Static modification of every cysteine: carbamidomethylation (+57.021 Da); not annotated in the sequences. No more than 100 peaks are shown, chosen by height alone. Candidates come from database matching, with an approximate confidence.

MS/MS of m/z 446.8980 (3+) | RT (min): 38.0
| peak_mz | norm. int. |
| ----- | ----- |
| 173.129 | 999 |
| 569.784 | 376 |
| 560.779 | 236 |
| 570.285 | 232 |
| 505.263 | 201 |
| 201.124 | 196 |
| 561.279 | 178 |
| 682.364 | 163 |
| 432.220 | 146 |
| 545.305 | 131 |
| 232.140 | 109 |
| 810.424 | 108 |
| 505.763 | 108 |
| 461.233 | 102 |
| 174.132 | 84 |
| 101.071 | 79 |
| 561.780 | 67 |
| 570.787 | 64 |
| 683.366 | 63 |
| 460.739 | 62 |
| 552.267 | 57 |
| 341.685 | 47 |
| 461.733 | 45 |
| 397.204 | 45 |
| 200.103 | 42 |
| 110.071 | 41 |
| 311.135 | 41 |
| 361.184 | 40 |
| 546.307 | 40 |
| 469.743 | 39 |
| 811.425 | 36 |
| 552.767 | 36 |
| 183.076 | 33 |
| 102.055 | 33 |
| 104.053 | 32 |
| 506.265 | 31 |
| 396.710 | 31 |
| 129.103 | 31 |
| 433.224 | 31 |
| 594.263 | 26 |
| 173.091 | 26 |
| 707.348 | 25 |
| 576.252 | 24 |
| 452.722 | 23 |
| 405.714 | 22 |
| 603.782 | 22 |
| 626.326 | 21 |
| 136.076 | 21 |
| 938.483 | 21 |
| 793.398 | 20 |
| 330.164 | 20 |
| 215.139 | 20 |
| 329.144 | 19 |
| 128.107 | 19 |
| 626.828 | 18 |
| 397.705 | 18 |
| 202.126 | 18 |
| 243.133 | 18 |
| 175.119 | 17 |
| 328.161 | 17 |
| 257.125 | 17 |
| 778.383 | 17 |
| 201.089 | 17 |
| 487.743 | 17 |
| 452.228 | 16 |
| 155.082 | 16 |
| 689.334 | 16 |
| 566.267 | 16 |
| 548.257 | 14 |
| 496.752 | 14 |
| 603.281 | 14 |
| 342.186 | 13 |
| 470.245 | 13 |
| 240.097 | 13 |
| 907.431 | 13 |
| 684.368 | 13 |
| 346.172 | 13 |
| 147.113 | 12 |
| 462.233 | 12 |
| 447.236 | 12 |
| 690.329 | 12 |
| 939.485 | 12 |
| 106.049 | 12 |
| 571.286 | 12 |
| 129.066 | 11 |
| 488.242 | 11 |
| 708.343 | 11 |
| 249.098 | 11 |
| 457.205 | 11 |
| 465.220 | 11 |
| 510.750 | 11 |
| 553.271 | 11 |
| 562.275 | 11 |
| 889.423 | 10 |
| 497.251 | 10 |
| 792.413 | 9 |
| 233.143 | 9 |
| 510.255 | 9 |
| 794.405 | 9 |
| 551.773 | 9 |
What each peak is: {"175.12": "y1 +R", "232.14": "y2 +G", "361.18": "y3 +E", "432.22": "y4 +A", "545.31": "y5 +L", "682.36": "y6 +H", "341.69": "y6^2", "810.42": "y7 +Q", "405.71": "y7^2", "938.48": "y8 +Q", "469.74": "y8^2", "505.26": "y9^2 +A", "569.78": "y10^2 +E", "626.33": "y11^2 +L", "201.12": "b2 +SL", "330.16": "b3 +E", "792.41": "y7-H2O", "793.40": "y7-NH3", "396.71": "y7-H2O^2", "397.20": "y7-NH3^2", "460.74": "y8-H2O^2", "461.23": "y8-NH3^2", "496.75": "y9-NH3^2", "560.78": "y10-H2O^2", "173.13": "a2", "200.10": "int. AQ", "215.14": "int. LE-CO", "243.13": "int. LE", "257.13": "int. QQ", "311.14": "int. EAQ-H2O", "328.16": "int. AQQ", "329.14": "int. EAQ", "457.21": "int. EAQQ", "465.22": "int. AQQH", "101.07": "imm(Q)", "102.06": "imm(E)", "110.07": "imm(H)", "174.13": "a2+i", "202.13": "b2+i", "233.14": "y2+i", "342.19": "y6^2+i", "397.71": "y7-NH3^2+i", "433.22": "y4+i", "461.73": "y8-NH3^2+i", "462.23": "y8-NH3^2+2i", "470.25": "y8^2+i", "497.25": "y9-NH3^2+i", "505.76": "y9^2+i", "506.27": "y9^2+2i", "546.31": "y5+i", "561.28": "y10-H2O^2+i", "561.78": "y10-H2O^2+2i", "570.29": "y10^2+i", "570.79": "y10^2+2i", "571.29": "y10^2+3i", "626.83": "y11^2+i", "683.37": "y6+i", "684.37": "y6+2i", "794.41": "y7-NH3+i", "811.43": "y7+i", "939.49": "y8+i"}
Top hit: SLEAQQHLAEGR, 99%
Modified residues: none
Cleavages seen: 11 of 11
Observed mass: 1337.672 Da
Stretches of unproven order: none

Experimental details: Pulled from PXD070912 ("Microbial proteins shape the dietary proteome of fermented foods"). Digestion protease: trypsin. Fragment spectra were generated by HCD and measured on Orbitrap Exploris 480.